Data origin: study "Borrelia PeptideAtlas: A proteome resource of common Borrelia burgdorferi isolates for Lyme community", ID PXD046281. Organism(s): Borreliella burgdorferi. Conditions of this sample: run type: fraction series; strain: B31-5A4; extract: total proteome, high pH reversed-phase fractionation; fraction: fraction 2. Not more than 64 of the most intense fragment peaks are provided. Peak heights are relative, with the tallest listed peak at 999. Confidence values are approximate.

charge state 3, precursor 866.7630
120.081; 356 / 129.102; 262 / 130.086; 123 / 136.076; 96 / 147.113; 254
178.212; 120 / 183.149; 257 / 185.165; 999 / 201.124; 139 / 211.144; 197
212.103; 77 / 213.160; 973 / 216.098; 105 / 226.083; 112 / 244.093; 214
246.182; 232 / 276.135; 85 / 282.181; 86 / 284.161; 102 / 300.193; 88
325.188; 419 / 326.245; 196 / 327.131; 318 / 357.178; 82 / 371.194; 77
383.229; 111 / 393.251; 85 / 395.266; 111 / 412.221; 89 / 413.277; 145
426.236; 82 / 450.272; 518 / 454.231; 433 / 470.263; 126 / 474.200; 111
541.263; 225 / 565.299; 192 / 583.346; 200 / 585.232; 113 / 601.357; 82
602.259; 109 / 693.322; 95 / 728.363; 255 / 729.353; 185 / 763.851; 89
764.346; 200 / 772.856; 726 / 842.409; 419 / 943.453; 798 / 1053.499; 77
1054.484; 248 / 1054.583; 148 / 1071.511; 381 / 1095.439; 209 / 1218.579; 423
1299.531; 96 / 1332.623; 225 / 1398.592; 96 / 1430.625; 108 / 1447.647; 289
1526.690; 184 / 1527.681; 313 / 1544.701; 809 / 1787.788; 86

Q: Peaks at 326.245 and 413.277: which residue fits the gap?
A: Delta = 87.032; match: serine (S) (residue mass 87.032).

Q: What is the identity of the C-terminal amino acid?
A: K, lysine.

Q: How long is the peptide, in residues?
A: Residue count: 23.

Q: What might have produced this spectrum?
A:
- VIISTSPINEPN(+0.98)NFQTNYDGFVK | probable, 85%
- VIISTSPINEPNN(+0.98)FQTNYDGFVK | unlikely, 15%
The fragments leave the site open.

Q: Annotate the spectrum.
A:
120.081  imm(F)
129.102  y1-18
130.086  y1-17
136.076  imm(Y)
147.113  y1
183.149  PI-28 internal
185.165  a2
201.124  IS internal
211.144  PI internal
213.160  b2
216.098  TN internal
226.083  NE-18 internal
244.093  NE internal
246.182  y2
276.135  FQ internal
325.188  PIN internal
326.245  b3
327.131  PN(+0.98)N internal
357.178  INE internal
393.251  y3
395.266  b4-18
412.221  SPIN internal
413.277  b4
450.272  y4
454.231  PINE internal
474.200  PN(+0.98)NF internal
565.299  y5
583.346  b6-18
601.357  b6
602.259  PN(+0.98)NFQ internal
728.363  y6
763.851  y13-18^2
764.346  y13-17^2
772.856  y13^2
842.409  y7
943.453  y8
1053.499  y9-18
1054.484  y9-17
1054.583  b10
1071.511  y9
1218.579  y10
1332.623  y11
1430.625  y12-17
1447.647  y12
1526.690  y13-18
1527.681  y13-17
1544.701  y13
1787.788  y15

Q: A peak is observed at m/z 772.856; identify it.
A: m/z 772.856 corresponds to y13^2, i.e. the last 13 residues (PNNFQTNYDGFVK), charge 2+.

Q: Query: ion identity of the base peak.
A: m/z 185.165 is a2: the first 2 residues (VI), charge 1+, minus CO.

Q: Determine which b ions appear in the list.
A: b2, b3, b4, b6 and b10.

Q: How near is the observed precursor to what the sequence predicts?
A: theoretical_mz=866.7623; error=+0.9 ppm.